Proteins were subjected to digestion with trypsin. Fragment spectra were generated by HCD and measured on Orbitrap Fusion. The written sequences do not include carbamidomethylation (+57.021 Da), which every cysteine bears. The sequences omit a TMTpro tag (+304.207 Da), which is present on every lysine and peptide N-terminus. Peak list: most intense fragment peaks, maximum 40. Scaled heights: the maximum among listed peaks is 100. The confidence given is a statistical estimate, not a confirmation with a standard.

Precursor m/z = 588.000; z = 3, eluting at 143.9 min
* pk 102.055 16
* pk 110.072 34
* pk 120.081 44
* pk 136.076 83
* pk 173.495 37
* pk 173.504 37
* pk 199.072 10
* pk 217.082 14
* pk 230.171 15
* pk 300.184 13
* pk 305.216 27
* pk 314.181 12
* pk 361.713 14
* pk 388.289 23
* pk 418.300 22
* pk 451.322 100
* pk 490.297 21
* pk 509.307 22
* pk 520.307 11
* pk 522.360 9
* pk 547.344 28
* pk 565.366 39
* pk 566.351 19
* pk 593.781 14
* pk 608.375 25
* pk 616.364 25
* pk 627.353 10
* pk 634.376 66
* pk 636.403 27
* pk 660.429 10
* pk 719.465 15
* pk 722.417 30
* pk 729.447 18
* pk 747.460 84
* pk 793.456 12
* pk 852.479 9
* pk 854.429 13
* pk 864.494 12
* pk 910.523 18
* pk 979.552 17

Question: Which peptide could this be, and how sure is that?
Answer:
* GFVNAAFGQDK: 99%

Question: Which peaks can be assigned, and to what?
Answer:
451.322	y1
120.081	Imm-F
722.417	b4
305.216	cleaved tag
608.375	b3
509.307	b2
566.351	y2
864.494	b6
793.456	b5
627.353	y9^2

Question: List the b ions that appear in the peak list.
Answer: b2, b3, b4, b5 and b6.

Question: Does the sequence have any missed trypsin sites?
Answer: No missed cleavages.

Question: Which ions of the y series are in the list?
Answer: y1, y2 and y9.